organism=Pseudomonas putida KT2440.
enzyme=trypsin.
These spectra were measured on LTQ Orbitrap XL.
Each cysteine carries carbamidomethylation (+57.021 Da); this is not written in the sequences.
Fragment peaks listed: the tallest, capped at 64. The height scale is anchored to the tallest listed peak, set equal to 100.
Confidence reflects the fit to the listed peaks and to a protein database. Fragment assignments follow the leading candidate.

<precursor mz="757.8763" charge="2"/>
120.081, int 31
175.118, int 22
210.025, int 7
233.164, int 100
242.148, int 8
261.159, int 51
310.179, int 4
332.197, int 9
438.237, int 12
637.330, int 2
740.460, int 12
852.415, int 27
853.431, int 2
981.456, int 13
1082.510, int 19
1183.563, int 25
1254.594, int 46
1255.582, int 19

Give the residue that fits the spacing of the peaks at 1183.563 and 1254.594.
gap=71.031; residue=alanine (A); residue mass=71.037

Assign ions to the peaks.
{"y2": 310.18, "y4": 438.24, "y6": 637.33, "y8": 852.42, "y9": 981.46, "y10": 1082.51, "y11": 1183.56, "y12": 1254.59, "b2": 261.16, "b3": 332.20, "a2": 233.16, "imm. F": 120.08}

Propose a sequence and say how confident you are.
FIATTESQAQGAYK
Reliability: high, 99%